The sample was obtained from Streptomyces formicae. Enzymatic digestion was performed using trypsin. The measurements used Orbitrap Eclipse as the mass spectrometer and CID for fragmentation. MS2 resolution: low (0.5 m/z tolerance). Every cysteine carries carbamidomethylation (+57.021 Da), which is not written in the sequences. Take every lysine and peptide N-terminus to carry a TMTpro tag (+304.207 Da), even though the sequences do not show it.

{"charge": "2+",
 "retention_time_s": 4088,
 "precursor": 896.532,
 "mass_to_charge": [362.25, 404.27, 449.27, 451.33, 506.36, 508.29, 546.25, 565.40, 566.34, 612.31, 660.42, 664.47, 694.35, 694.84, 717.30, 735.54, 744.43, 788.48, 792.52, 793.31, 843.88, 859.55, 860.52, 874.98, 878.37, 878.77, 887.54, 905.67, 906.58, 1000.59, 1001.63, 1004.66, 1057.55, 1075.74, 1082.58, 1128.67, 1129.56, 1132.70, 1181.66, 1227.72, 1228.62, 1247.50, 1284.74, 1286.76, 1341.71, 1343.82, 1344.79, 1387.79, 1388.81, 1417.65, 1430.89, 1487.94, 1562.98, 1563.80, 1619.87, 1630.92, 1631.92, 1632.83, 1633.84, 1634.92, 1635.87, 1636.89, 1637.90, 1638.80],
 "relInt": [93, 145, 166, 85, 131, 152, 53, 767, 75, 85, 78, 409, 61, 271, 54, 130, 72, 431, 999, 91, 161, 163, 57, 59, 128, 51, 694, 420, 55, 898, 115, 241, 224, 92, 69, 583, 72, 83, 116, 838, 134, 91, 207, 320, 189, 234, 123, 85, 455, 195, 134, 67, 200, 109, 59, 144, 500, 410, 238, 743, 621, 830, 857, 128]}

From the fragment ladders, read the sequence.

For the precursor at m/z 896.532 in charge state 2+, the neutral mass is 1791.049 Da.

The y ladder begins at 19.018 (water plus a proton) and is read from the C-terminus:
y1 451.33: +432.31 = K(+304.21)
y2 508.29: +56.96 = G
y3 565.40: +57.11 = G
y4 664.47: +99.07 = V
y5 735.54: +71.07 = A
y6 792.52: +56.98 = G
y7 905.67: +113.15 = L/I
y8 1004.66: +98.99 = V
y9 1075.74: +71.08 = A
y10 1132.70: +56.96 = G
y12 1286.76: +154.06 = maybe G + P; order not shown
y13 1343.82: +57.06 = G
y14 1430.89: +87.07 = S
MH+ - last y ion: 361.17 = G with the terminal +304.21

From the N-terminus, the b series, with one proton (1.007) as its origin:
b1 362.25: +361.24 = G with the terminal +304.21
b2 449.27: +87.02 = S
b3 506.36: +57.09 = G
b5 660.42: +154.06 = maybe G + P; order not shown
b6 717.30: +56.88 = G
b7 788.48: +71.18 = A
b9 1000.59: +212.11 = maybe D + P, or L/I + V; order not shown
b10 1057.55: +56.96 = G
b11 1128.67: +71.12 = A
b12 1227.72: +99.05 = V
b13 1284.74: +57.02 = G
b14 1341.71: +56.97 = G
Last b ion to MH+ minus water: 432.34 = K(+304.21)

So far the sequence reads GSG<gap 154.06>GAVLGAVGGK, with masses in place of the unread parts. Read L as L or I.

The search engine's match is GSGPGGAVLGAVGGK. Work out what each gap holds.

154.06 Da is PG, whose residues add up to 154.074.
Calculated mass 1791.050 Da; observed 1791.049 Da.

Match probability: 0.99
Assigned peaks: 362.25 [b1], 449.27 [b2], 451.33 [y1], 506.36 [b3], 508.29 [y2], 565.40 [y3], 566.34 [y3 isotope], 660.42 [b5], 664.47 [y4], 717.30 [b6], 735.54 [y5], 788.48 [b7], 792.52 [y6], 859.55 [a8], 905.67 [y7], 906.58 [y7 isotope], 1000.59 [b9], 1001.63 [b9 isotope], 1004.66 [y8], 1057.55 [b10], 1075.74 [y9], 1128.67 [b11], 1129.56 [b11 isotope], 1132.70 [y10], 1227.72 [b12], 1228.62 [b12 isotope], 1284.74 [b13], 1286.76 [y12], 1341.71 [b14], 1343.82 [y13], 1344.79 [y13 isotope], 1430.89 [y14]